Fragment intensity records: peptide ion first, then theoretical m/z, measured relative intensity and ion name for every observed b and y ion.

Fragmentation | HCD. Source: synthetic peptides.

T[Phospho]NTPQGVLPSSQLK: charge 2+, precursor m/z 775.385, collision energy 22
147.11   30 "y1"
260.20   40 "y2"
296.06   80 "b2"
388.26   20 "y3"
397.11   170 "b3"
475.29   40 "y4"
562.32   20 "y5"
577.33   999 "y11^2"
622.22   10 "b5"
627.86   180 "y12^2"
659.37   689 "y6"
684.88   10 "y13^2"
772.46   609 "y7"
778.31   90 "b7"
871.52   120 "y8"
891.40   90 "b8"
928.55   150 "y9"
1056.60   30 "y10"
1153.66   559 "y11"
1254.71   20 "y12"
1403.66   10 "b13"

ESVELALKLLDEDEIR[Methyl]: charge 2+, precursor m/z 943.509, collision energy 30
189.13   170 "y1"
217.08   60 "b2"
302.22   270 "y2"
316.15   120 "b3"
431.26   200 "y3"
445.19   250 "b4"
546.29   100 "y4"
558.28   120 "b5"
572.81   60 "y9^2"
629.31   300 "b6"
664.87   80 "y11^2"
675.33   390 "y5"
721.42   160 "y12^2"
742.40   110 "b7"
785.94   160 "y13^2"
790.36   330 "y6"
835.47   60 "y14^2"
870.49   20 "b8"
878.99   60 "y15^2"
903.44   649 "y7"
983.58   210 "b9"
1016.53   999 "y8"
1096.66   100 "b10"
1144.62   859 "y9"
1211.69   130 "b11"
1257.70   569 "y10"
1328.74   500 "y11"
1441.83   140 "y12"
1570.87   30 "y13"

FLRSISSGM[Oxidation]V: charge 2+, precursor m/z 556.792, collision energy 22
118.09   70 "y1"
261.16   50 "b2"
265.12   170 "y2"
322.14   110 "y3"
409.18   120 "y4"
417.26   70 "b3"
424.73   220 "b8^2"
496.21   180 "y5"
498.25   999 "b9^2"
504.29   20 "b4"
617.38   280 "b5"
696.32   30 "y7"
704.41   170 "b6"
791.44   130 "b7"
848.46   360 "b8"
852.42   90 "y8"
995.50   200 "b9"

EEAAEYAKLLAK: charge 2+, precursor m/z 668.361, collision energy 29
147.11   619 "y1"
218.15   889 "y2"
330.13   40 "b3"
331.23   460 "y3"
401.17   30 "b4"
444.32   250 "y4"
446.71   240 "b8^2"
503.25   160 "b9^2"
559.79   40 "b10^2"
764.31   80 "b7"
892.40   599 "b8"
1005.49   999 "b9"
1118.57   440 "b10"
1189.61   380 "b11"

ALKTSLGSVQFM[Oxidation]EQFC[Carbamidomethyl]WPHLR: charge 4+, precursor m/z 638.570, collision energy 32
175.12   220 "y1"
185.13   90 "b2"
261.66   70 "y4^2"
288.20   100 "y2"
313.22   20 "b3"
379.72   20 "b8^2"
414.27   30 "b4"
425.26   100 "y3"
429.26   20 "b9^2"
434.72   30 "y6^2"
473.88   20 "y10^3"
501.30   20 "b5"
508.25   50 "y7^2"
522.31   999 "y4"
522.90   20 "y11^3"
572.28   40 "y8^2"
614.39   40 "b6"
636.80   60 "y9^2"
671.41   80 "b7"
708.39   260 "y5"
710.32   110 "y10^2"
758.44   250 "b8"
768.89   30 "b14^2"
783.85   120 "y11^2"
827.41   40 "y20^3"
847.88   40 "y12^2"
857.51   100 "b9"
868.42   240 "y6"
897.42   30 "y13^2"
985.57   70 "b10"
1015.49   200 "y7"
1143.55   90 "y8"
1272.59   90 "y9"

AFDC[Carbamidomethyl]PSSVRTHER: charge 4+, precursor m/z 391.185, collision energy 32
175.12   160 "y1"
219.11   70 "b2"
304.16   30 "y2"
334.14   30 "b3"
356.86   60 "y9^3"
399.22   40 "y6^2"
410.20   20 "y10^3"
441.22   30 "y3"
442.74   210 "y7^2"
486.25   300 "y8^2"
534.78   999 "y9^2"
542.27   50 "y4"
614.80   190 "y10^2"
672.31   90 "y11^2"

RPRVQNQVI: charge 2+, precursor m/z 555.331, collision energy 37
132.10   160 "y1"
231.17   140 "y2"
254.16   110 "b2"
319.20   100 "b5^2"
376.22   440 "b6^2"
410.26   40 "b3"
440.25   999 "b7^2"
489.78   310 "b8^2"
509.33   70 "b4"
637.39   30 "b5"
751.43   90 "b6"
856.50   40 "y7"
879.49   90 "b7"
953.55   370 "y8"

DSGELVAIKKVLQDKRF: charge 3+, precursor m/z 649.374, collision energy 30
166.09   108 "y1"
203.07   261 "b2"
260.09   77 "b3"
322.19   31 "y2"
389.13   461 "b4"
403.73   31 "y6^2"
450.28   507 "y3"
453.26   46 "y7^2"
502.21   215 "b5"
517.31   77 "y8^2"
565.31   46 "y4"
570.83   31 "b11^2"
581.36   200 "y9^2"
601.28   77 "b6"
637.90   215 "y10^2"
672.32   31 "b7"
673.42   999 "y11^2"
693.37   138 "y5"
722.95   983 "y12^2"
748.92   61 "b14^2"
779.50   753 "y13^2"
806.45   200 "y6"
844.02   184 "y14^2"
872.53   676 "y15^2"
905.52   123 "y7"
916.04   46 "y16^2"
1033.62   108 "y8"
1041.59   15 "b10"
1161.71   46 "y9"